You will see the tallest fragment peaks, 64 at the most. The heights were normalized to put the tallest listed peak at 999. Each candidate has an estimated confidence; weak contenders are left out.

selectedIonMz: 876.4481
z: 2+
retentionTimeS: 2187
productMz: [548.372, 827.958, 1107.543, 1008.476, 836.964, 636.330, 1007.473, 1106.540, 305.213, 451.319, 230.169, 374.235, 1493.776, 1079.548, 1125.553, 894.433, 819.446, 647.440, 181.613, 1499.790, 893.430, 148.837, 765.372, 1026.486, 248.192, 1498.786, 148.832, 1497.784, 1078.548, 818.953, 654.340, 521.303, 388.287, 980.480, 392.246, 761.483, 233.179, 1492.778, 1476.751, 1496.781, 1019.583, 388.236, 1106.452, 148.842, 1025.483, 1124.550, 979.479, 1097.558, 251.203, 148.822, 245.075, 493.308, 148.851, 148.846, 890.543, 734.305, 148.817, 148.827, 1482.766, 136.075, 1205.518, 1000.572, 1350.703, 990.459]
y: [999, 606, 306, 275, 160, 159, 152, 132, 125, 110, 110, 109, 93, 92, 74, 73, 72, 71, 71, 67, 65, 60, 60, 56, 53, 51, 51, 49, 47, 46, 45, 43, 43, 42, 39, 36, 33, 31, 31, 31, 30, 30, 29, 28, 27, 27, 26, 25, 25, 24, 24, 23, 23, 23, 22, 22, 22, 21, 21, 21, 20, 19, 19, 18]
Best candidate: [TMTpro]-S[Phospho]FDEQNVPK[TMTpro]
Estimated probability: 99%
Modified residues: a TMTpro tag on the N-terminus, phosphorylation on S1 and a TMTpro tag on K9; Molecular formula: C62[13C]14H121N14[15N]4O26P; Protein match: Supervillin (SVIL, O95425); Protein positions: 707-715; Observed mass: 1750.882 Da
Fragment matches: 305.213 [cleaved tag] | 451.319 [y1] | 521.303 [b2-98] | 548.372 [y2] | 636.330 [b3-98] | 647.440 [y3] | 734.305 [b3] | 761.483 [y4] | 765.372 [b4-98] | 893.430 [b5-98] | 894.433 [b5-98 isotope] | 1000.572 [y6-18] | 1007.473 [b6-98] | 1106.540 [b7-98]

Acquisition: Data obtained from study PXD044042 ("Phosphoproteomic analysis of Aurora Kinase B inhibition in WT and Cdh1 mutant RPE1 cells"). The biological source of the sample is Homo sapiens. Urea lysis, reduction/alkylation, LysC/trypsin digestion, TMT16 labelling, pooling, Fe-NTA phosphopeptide enrichment, StageTip desalting; hrMS2 on Orbitrap Eclipse (flow-through fractionated by basic reverse phase for RTS-SPS-MS3). Experimental condition: strain: RPE1; material: cells; tmt mix: wild type and Cdh1 mutant, barasertib and untreated. Digestion enzyme: trypsin. The fragmentation method was HCD, and the measurements were made on Orbitrap Eclipse.